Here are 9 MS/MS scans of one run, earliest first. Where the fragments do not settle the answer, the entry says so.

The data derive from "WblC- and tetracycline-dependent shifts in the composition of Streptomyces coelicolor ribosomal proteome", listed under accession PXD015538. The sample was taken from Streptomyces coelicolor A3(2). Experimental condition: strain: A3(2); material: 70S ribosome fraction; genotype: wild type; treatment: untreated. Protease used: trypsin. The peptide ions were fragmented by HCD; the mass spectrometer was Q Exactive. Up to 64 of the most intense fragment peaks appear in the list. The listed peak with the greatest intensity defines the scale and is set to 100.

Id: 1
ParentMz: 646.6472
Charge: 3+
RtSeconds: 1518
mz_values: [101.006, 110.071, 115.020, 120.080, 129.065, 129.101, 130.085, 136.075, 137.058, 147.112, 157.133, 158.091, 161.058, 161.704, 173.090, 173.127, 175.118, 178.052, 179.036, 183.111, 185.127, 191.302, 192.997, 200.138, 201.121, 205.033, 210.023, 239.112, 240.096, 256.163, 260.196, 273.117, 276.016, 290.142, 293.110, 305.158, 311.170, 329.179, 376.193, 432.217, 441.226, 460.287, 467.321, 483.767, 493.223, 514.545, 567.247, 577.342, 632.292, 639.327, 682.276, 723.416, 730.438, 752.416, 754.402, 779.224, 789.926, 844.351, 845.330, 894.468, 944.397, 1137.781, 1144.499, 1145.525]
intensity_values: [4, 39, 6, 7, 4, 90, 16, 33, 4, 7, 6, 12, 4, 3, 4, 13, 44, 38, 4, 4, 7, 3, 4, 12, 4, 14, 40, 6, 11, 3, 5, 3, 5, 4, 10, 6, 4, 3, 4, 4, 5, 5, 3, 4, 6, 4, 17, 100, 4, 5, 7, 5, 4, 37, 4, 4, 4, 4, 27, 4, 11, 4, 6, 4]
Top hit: AKEQVTHSLVYN[+0.9840]YNDR (confident)
Annotated peaks: {"y1": 175.118, "imm(H)": 110.071, "imm(Y)": 136.075, "y6": 845.330, "y4": 567.247, "y1-NH3": 158.091, "b2": 200.138, "y7": 944.397, "y5": 682.276, "y9": 1144.499, "b8^2": 441.226, "b2-NH3": 183.111, "y2": 290.142, "b8-H2O^2": 432.217, "b3-H2O": 311.170, "y10-H2O^2": 632.292, "y2-NH3": 273.117, "b3": 329.179}

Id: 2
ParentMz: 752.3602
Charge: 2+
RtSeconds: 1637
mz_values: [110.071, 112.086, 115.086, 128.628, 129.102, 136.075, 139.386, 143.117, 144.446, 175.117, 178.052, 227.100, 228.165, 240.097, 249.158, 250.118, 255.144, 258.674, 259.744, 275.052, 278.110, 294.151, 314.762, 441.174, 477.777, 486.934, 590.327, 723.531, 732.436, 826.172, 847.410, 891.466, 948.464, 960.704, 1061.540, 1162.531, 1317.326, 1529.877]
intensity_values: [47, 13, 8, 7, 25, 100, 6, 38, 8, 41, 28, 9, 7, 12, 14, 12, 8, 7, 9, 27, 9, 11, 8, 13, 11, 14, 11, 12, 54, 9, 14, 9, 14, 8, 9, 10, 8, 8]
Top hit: NYYLTQEQTVSR with an M+2 precursor (fairly confident)
Annotated peaks: {"imm(Y)": 136.075, "y1": 175.117, "y8": 948.464, "y7": 847.410, "b3": 441.174, "imm(R-NH3)": 112.086, "a2": 250.118, "y5": 590.327, "y9": 1061.540, "b2": 278.110}

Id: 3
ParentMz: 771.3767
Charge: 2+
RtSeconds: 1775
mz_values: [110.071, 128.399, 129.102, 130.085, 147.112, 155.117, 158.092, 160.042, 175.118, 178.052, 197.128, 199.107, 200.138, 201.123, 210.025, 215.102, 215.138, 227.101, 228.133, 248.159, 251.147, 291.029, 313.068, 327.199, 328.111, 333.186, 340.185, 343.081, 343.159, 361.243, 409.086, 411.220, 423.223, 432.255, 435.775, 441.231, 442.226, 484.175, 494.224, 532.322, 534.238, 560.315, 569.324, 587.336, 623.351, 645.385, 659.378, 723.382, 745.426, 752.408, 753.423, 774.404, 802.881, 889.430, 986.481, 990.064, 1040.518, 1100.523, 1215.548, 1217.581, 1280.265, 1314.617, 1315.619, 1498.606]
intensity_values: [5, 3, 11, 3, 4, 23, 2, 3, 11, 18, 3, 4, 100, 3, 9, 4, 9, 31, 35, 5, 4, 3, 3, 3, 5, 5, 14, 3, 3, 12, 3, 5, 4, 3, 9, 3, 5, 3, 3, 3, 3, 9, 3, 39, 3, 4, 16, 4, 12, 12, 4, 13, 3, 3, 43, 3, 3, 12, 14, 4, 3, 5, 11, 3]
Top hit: [+57.0215]-GIVDNPDDVQVASR (leaning)
Annotated peaks: {"a2": 200.138, "y9": 986.481, "b2": 228.133, "y6": 659.378, "y11": 1215.548, "y7": 774.404, "y10": 1100.523, "y1": 175.118, "y5": 560.315, "y3": 333.186, "internal PDD": 328.111, "y12": 1314.617, "b4": 442.226, "internal VD": 215.102, "y4": 432.255, "y8": 889.430, "b3": 327.199, "internal DVQ": 343.159, "y1-NH3": 158.092}

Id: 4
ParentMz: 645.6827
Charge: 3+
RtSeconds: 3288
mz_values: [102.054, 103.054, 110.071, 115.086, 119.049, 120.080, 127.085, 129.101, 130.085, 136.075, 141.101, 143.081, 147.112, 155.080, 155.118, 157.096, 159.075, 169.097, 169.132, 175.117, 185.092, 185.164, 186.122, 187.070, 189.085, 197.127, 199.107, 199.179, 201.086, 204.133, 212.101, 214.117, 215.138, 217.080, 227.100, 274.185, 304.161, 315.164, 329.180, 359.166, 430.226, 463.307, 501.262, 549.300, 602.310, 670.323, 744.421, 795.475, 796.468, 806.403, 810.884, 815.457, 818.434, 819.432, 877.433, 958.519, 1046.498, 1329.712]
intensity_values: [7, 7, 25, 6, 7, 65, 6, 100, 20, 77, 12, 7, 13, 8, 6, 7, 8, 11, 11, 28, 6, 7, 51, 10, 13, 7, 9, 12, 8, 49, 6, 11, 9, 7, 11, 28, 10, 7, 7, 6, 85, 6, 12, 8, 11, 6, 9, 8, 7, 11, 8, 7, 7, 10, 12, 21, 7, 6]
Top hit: NVTKPVVGYVAGFTAPEGK with an M+1 precursor (confident)
Annotated peaks: {"y1-H2O": 129.101, "y4": 430.226, "imm(Y)": 136.075, "imm(F)": 120.080, "a2": 186.122, "y2": 204.133, "b9": 958.519, "y1-NH3": 130.085, "y1": 147.112, "y9": 877.433, "y5": 501.262, "internal AP-CO": 141.101, "y6": 602.310, "y8": 806.403, "internal PV-CO": 169.132, "internal AP": 169.097, "b2": 214.117, "internal PE": 227.100, "internal EG": 187.070, "internal PE-CO": 199.107, "internal EG-CO": 159.075, "b3": 315.164, "internal PV": 197.127, "internal VG": 157.096, "imm(E)": 102.054}

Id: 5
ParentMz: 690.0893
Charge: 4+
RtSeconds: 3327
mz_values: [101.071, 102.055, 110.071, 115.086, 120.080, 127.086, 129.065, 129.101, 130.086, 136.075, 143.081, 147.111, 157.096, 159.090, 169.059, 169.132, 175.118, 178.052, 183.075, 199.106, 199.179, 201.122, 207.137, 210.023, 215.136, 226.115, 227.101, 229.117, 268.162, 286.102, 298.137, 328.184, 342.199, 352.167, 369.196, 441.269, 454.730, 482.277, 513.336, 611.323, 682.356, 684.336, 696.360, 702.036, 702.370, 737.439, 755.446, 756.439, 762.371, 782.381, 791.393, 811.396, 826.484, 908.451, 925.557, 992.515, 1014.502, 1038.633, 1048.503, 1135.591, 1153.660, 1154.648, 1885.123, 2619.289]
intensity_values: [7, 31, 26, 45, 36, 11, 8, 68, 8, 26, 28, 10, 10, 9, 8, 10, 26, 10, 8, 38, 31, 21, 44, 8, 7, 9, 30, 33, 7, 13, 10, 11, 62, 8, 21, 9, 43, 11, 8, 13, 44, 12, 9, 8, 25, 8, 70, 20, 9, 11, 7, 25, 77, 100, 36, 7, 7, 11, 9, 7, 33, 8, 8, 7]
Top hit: AASSEVEQYERIELSGVPEAEIHGR with an M+1 precursor (fairly confident)
Annotated peaks: {"y8": 908.451, "a2": 115.086, "y6": 682.356, "y8^2": 454.730, "imm(E)": 102.055, "b2": 143.081, "imm(H)": 110.071, "y1": 175.118, "imm(Y)": 136.075, "y7": 811.396, "y3": 369.196, "y5": 611.323, "y4": 482.277, "internal PEA": 298.137, "y3-NH3": 352.167, "imm(Q)": 101.071}

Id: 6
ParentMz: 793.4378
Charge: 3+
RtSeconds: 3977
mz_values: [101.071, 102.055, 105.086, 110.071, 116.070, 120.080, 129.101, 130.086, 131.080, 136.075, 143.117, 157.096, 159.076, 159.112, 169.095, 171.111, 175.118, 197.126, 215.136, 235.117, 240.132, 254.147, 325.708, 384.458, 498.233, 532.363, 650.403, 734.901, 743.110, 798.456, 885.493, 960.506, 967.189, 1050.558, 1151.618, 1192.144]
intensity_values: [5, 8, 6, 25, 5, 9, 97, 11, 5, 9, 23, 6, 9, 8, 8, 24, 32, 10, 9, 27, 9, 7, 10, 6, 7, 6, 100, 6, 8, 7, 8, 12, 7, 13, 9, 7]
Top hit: GTLKIEGVSVELTGLDDPHIKR with an M+1 precursor (fairly confident)
Annotated peaks: {"y5": 650.403, "internal GV-CO": 129.101, "y1": 175.118, "internal PH": 235.117, "imm(H)": 110.071, "internal GL": 171.111, "internal GL-CO": 143.117, "y9": 1050.558, "y5^2": 325.708, "internal TL-H2O": 197.126, "y10": 1151.618, "b2": 159.076, "internal TL": 215.136, "b9": 885.493, "imm(E)": 102.055, "b3-H2O": 254.147, "b8": 798.456, "internal GV": 157.096, "a2": 131.080}

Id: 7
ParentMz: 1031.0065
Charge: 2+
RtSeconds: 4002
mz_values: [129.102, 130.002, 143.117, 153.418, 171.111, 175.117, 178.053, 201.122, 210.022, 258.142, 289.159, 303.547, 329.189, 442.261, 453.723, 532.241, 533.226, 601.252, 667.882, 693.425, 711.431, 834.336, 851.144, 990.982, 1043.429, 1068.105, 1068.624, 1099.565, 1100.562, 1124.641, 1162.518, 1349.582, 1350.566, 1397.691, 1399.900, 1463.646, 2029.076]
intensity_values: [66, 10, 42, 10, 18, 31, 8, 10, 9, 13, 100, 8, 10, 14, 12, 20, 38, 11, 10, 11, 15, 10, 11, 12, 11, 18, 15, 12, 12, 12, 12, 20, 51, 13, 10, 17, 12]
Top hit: GILGEKLGMTQVWDEN[+0.9840]NR (fairly confident)
Annotated peaks: {"y2": 289.159, "y11": 1350.566, "a2": 143.117, "y4": 533.226, "y1": 175.117, "b2": 171.111, "y12": 1463.646, "b7": 711.431, "internal EK": 258.142, "b7-H2O": 693.425, "y6": 834.336}

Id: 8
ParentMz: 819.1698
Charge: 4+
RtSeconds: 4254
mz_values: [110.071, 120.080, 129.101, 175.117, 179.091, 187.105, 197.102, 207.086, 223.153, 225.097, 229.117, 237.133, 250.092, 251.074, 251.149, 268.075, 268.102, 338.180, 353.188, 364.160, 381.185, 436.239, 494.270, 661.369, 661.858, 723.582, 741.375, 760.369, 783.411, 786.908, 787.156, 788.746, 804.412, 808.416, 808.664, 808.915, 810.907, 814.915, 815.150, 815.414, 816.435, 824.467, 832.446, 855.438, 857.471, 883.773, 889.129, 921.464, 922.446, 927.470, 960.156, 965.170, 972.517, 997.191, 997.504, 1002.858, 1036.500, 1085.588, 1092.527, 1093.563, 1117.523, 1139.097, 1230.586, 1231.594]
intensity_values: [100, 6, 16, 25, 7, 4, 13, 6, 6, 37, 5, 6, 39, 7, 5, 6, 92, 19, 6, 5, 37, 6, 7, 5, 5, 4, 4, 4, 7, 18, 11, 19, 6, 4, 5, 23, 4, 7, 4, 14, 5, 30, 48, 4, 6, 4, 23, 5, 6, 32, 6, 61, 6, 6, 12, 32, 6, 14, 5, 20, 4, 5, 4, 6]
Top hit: [+43.0058]-SHLLDSVDAASLRSDVPAFRPGDTVNVHVR (tentative)
Annotated peaks: {"imm(H)": 110.071, "b2": 268.102, "y27^3": 965.170, "y15^2": 832.446, "b2-H2O": 250.092, "b3": 381.185, "y28^3": 1002.858, "y26^3": 927.470, "y7": 824.467, "y1": 175.117, "y25^3": 889.129, "y10": 1093.563, "y22^3": 788.746, "b4": 494.270, "precursor-NH3^4": 814.915, "internal HL-CO": 223.153, "imm(F)": 120.080, "internal VH": 237.133, "a3": 353.188, "internal LD": 229.117, "internal HL": 251.149, "b16^2": 855.438, "internal SV": 187.105}

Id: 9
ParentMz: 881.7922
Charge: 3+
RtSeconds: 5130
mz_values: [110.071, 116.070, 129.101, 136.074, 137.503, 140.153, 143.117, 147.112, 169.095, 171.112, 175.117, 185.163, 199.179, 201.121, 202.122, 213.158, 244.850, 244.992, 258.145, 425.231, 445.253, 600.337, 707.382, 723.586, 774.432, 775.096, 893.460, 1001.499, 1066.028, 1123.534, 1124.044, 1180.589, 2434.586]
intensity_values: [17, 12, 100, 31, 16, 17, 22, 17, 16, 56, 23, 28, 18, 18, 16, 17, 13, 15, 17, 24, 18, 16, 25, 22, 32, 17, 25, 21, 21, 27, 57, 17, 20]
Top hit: VAILDETDSGLDVDALRVVSEGVNR with an M+1 precursor (fairly confident)
Annotated peaks: {"y21^2 isotope": 1124.044, "b2": 171.112, "y21^2": 1123.534, "y13^2": 707.382, "y17^2": 893.460, "y1": 175.117, "a2": 143.117, "y20^2": 1066.028, "y19^2": 1001.499, "y4": 445.253, "y11^2": 600.337}